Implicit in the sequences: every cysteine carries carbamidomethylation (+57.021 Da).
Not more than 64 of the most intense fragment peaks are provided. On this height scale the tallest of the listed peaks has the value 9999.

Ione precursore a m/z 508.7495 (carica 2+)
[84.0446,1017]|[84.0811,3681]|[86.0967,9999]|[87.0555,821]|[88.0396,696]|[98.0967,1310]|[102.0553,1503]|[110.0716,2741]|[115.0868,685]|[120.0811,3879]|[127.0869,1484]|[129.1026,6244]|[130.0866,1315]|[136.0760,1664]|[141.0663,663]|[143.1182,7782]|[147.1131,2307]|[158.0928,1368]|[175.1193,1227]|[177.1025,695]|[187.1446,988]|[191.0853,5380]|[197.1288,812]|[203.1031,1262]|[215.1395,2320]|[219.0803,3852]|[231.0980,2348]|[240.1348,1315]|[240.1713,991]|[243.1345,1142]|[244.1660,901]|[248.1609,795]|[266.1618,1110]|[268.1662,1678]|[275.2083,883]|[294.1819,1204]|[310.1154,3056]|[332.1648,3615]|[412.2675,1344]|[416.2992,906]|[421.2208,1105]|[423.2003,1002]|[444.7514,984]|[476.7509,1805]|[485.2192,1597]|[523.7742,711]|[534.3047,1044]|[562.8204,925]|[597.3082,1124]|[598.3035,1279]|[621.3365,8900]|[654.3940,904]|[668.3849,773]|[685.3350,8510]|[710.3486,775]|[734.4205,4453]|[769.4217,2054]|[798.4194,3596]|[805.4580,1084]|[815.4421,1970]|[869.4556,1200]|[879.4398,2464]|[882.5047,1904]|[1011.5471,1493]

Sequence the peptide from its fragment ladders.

Taking the precursor at m/z 508.7495 with its charge of 2+, we get a neutral mass of 1015.484 Da.

The y ladder begins at 19.018 (water plus a proton) and is read from the C-terminus:
y1 175.1193: +156.1015 = R
y3 485.2192: +310.0999 = a gap that could be M(+15.99) + Y
y4 598.3035: +113.0843 = L/I
y5 685.3350: +87.0315 = S
y6 798.4194: +113.0844 = L/I
y7 869.4556: +71.0362 = A
Going from the last y ion to the whole peptide (MH+): 147.04 = M(+15.99)

b ions in order from the N-terminus, measured from a proton (1.007):
b2 219.0803: +218.0730 = a gap that could be A + M(+15.99), or M + S
b3 332.1648: +113.0845 = L/I

These singly charged ions give only part of the sequence: M[+15.9949]ALSL[310.0999 Da]R. Each L may be isoleucine.

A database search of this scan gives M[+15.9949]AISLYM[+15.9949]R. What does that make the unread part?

310.0999 = YM[+15.9949] (calculated 310.099)
The peptide's calculated mass is 1015.483 Da.

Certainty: confident, 99%
Identified fragments: 175.12 (y1+) | 485.22 (y3+) | 598.30 (y4+) | 685.34 (y5+) | 798.42 (y6+) | 869.46 (y7+) | 219.08 (b2+) | 332.16 (b3+) | 158.09 (y1-NH3+) | 421.22 (y3-CH4SO+) | 534.30 (y4-CH4SO+) | 621.34 (y5-CH4SO+) | 734.42 (y6-CH4SO+) | 805.46 (y7-CH4SO+) | 268.17 (b3-CH4SO+) | 191.09 (a2+) | 476.75 (p-CH4SO++) | 86.10 (immonium L/I) | 136.08 (immonium Y)